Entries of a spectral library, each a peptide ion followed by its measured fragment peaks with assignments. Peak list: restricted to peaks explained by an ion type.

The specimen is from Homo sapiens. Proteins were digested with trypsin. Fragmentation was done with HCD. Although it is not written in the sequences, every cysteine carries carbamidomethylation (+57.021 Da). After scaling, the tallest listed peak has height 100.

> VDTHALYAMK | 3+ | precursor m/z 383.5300
110.072|38 (immonium H)
129.102|49 (y1-H2O)
130.086|36 (y1-NH3)
136.076|34 (immonium Y)
147.113|53 (y1)
187.108|17 (a2)
197.093|18 (b2-H2O)
215.102|13 (b2)
260.142|8 (y2-H2O)
278.154|28 (y2)
310.152|13 (internal THA)
336.129|14 (internal DTH-H2O)
348.190|8 (internal ALY)
349.191|26 (y3)
354.141|25 (internal DTH)
417.221|42 (y7 2+)
419.229|9 (internal ALYA)
425.176|26 (internal DTHA)
467.741|23 (y8 2+)
512.256|39 (y4)
516.252|12 (y9-H2O 2+)
525.259|44 (y9 2+)
625.337|45 (y5)
696.375|100 (y6)
833.437|12 (y7)
Assignment confidence: very strong

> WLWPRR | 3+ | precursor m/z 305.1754
112.087|11 (immonium R-NH3)
159.091|100 (immonium W)
175.118|91 (y1)
206.126|15 (y3-NH3 2+)
214.639|72 (y3 2+)
254.160|34 (internal PR)
272.173|56 (a2)
299.164|13 (y4-NH3 2+)
307.677|29 (y4 2+)
364.220|43 (y5 2+)
410.258|9 (y3-H2O)
411.244|56 (y3-NH3)
428.271|61 (y3)
597.322|3 (y4-NH3)
Assignment confidence: strong

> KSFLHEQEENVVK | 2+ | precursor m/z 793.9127
129.101|46 (y1-H2O)
130.086|24 (y1-NH3)
147.112|51 (y1)
246.181|66 (y2)
258.109|18 (internal EQ)
459.292|15 (y4)
500.246|14 (b8 2+)
556.275|14 (y9 2+)
564.769|30 (b9 2+)
585.352|16 (a5)
588.335|12 (y5)
612.783|15 (b10-H2O 2+)
613.279|24 (b10-NH3 2+)
613.347|23 (b5)
621.791|100 (b10 2+)
671.325|35 (b11 2+)
729.864|18 (y12 2+)
742.393|16 (b6)
845.440|13 (y7)
870.446|15 (b7)
974.479|30 (y8)
999.489|16 (b8)
1111.536|59 (y9)
1128.531|21 (b9)
1242.575|46 (b10)
1313.648|14 (a11)
1341.639|38 (b11)
Assignment confidence: very strong